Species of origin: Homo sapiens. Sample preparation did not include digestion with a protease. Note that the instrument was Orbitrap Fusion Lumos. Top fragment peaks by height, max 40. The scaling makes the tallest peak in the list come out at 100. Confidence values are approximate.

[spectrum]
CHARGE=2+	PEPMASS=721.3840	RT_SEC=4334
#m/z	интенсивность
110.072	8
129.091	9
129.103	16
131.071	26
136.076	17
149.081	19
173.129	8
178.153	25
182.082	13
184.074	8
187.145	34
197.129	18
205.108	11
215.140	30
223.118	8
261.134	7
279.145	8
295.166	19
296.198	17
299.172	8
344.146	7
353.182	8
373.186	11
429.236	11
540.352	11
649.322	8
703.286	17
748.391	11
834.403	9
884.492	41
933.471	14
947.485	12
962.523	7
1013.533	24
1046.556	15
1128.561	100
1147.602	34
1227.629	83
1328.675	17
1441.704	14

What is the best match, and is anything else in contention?
LTVDEYKIGQLY
Assignment confidence: 99%
Could also be: nothing close

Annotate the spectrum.
1128.561 is y9, 1227.629 is y10, 884.492 is y7, 187.145 is a2, 1147.602 is b10, 215.140 is b2, 1013.533 is y8, 295.166 is y2, 197.129 is b2-H2O, 1328.675 is y11, 296.198 is b3-H2O, 136.076 is immonium Y, 182.082 is y1, 429.236 is b4, 299.172 is IGQ internal, 344.146 is VDE internal, 962.523 is b8

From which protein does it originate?
Cytoplasmic phosphatidylinositol transfer protein 1 (PITPNC1, Q9UKF7), residues 12 to 23.

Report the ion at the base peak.
Identity of m/z 1128.561: y9 - the last 9 residues (DEYKIGQLY), charge 1+.